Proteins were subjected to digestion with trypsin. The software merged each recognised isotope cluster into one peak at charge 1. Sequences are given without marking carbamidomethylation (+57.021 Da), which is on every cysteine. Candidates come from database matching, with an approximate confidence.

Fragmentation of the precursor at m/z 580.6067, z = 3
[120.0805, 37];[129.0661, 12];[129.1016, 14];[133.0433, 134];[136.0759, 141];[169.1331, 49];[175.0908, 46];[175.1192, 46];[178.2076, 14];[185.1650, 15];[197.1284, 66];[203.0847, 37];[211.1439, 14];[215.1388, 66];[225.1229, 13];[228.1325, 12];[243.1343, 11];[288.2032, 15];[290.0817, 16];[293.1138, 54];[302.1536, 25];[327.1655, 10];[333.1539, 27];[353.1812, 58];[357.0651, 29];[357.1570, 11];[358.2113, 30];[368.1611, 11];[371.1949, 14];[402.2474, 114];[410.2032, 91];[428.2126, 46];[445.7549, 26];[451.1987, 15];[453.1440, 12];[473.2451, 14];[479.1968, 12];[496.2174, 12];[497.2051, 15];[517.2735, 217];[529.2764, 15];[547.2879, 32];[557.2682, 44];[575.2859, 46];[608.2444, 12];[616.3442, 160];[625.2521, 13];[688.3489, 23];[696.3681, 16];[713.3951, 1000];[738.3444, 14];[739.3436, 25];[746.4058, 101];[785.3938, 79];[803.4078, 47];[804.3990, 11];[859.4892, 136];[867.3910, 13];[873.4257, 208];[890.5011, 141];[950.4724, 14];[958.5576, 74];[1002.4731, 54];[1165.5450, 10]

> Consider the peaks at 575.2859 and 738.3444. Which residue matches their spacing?
For a gap of 163.0585, the match is tyrosine (Y), with residue mass 163.0633.

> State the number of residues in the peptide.
14 residues.

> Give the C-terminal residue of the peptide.
That is arginine (R).

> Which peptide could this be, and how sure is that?
EIQGFYECPVDNLR (confident)

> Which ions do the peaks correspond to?
120.08 -> F immonium, 133.04 -> C(cam) immonium, 136.08 -> Y immonium, 169.13 -> int. PV-CO, 175.12 -> y_1+, 197.13 -> int. PV, 215.14 -> a_2+, 225.12 -> b_2-H2O+, 228.13 -> int. NL, 243.13 -> b_2+, 288.20 -> y_2+, 290.08 -> int. EC, 293.11 -> int. YE, 333.15 -> int. QGF, 353.18 -> b_3-H2O+, 357.16 -> int. CPV, 368.16 -> int. GFY, 371.19 -> b_3+, 402.25 -> y_3+, 410.20 -> b_4-H2O+, 428.21 -> b_4+, 453.14 -> int. YEC, 496.22 -> int. QGFY, 497.21 -> int. GFYE, 517.27 -> y_4+, 547.29 -> a_5+, 557.27 -> b_5-H2O+, 575.29 -> b_5+, 616.34 -> y_5+, 696.37 -> y_6-NH3+, 713.40 -> y_6+, 738.34 -> b_6+, 867.39 -> b_7+, 873.43 -> y_7+, 1002.47 -> y_8+, 1165.55 -> y_9+

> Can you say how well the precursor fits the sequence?
With a calculated m/z of 580.6068, the error comes to -0.1 ppm.

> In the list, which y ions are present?
y1, y2, y3, y4, y5, y6, y7, y8 and y9.

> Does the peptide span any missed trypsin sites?
None.